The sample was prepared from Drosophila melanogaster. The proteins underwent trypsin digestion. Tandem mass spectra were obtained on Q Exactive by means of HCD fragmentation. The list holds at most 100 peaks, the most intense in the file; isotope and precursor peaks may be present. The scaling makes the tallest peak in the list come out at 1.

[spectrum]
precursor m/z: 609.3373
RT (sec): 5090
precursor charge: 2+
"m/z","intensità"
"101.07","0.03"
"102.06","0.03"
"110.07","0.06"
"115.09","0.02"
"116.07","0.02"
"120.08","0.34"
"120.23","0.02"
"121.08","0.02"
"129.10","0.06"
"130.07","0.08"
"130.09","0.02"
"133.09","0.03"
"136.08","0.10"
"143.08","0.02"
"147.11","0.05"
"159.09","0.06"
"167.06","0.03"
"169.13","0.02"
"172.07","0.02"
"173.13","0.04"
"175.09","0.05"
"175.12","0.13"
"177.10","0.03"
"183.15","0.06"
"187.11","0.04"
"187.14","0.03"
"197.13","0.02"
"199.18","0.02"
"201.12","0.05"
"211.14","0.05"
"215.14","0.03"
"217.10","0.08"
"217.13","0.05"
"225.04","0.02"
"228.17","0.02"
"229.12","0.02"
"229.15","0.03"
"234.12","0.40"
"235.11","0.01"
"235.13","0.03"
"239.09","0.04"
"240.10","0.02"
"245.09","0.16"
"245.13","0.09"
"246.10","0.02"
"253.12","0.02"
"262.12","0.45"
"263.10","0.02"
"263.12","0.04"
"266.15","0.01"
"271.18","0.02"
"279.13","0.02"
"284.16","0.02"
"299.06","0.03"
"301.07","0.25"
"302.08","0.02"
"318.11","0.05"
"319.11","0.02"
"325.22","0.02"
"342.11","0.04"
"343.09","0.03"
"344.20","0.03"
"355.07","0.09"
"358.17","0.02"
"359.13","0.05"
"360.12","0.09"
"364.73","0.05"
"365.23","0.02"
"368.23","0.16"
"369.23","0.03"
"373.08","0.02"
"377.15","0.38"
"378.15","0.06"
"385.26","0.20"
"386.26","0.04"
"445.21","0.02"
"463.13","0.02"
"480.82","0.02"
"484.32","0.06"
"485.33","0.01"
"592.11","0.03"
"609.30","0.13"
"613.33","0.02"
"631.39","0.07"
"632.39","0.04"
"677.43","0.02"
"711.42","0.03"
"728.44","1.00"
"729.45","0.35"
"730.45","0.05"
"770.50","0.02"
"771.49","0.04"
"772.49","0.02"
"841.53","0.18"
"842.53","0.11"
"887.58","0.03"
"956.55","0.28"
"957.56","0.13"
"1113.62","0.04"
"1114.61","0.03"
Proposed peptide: NFDLPFVPLR (prob. 0.99)
Modified residues: none | Bond coverage: 7 of 9 | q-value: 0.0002 | Observed mass: 1216.660 Da | Order not fixed by the main ion series: N1-F2, P8-L9
Peak labels: 175.12 (y1), 385.26 (y3), 484.32 (y4), 631.39 (y5), 728.44 (y6), 364.73 (y6^2), 841.53 (y7), 956.55 (y8), 262.12 (b2), 377.15 (b3), 271.18 (y2-NH3), 368.23 (y3-NH3), 711.42 (y6-NH3), 245.09 (b2-NH3), 359.13 (b3-H2O), 360.12 (b3-NH3), 234.12 (a2), 169.13 (int VP-CO), 183.15 (int LP-CO), 197.13 (int VP), 201.12 (int DL-CO), 211.14 (int LP), 217.13 (int PF-CO), 229.12 (int DL), 235.11 (int FD-CO), 245.13 (int PF), 263.10 (int FD), 344.20 (int PFV), 120.08 (imm F), 121.08 (imm F isotope), 235.13 (a2 isotope), 246.10 (b2-NH3 isotope), 365.23 (y6^2 isotope), 369.23 (y3-NH3 isotope), 378.15 (b3 isotope), 386.26 (y3 isotope), 485.33 (y4 isotope), 729.45 (y6 isotope), 730.45 (y6 2nd isotope), 842.53 (y7 isotope), 957.56 (y8 isotope)